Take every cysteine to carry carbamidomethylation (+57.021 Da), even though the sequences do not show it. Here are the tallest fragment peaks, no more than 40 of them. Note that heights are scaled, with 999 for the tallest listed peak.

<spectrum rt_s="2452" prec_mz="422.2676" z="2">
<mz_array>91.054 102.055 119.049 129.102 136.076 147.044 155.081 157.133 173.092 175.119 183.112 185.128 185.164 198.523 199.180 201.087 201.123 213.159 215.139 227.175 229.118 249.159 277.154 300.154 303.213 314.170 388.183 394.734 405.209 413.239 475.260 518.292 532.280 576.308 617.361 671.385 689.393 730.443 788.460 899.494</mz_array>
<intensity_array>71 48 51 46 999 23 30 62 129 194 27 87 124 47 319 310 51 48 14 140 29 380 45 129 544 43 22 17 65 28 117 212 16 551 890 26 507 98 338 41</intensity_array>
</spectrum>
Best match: LIVLTER
Assignment confidence: 0.50
Lower-ranked matches: LLVLTER 0.50
Measured neutral mass: 842.521 Da
Fragment assignments (top candidate): imm. E 102.06, y1 175.12, a2 199.18, b2 227.18, y3-NH3 388.18, y3 405.21, y4 518.29, y5 617.36, y6 730.44

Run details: The sample was taken from Schistosoma mansoni. Conditions of this sample: material: esophageal fragment of adult worm; time: adult, 45 days after mouse infection. Enzymatic digestion was performed using trypsin. The spectra were recorded on Q Exactive HF.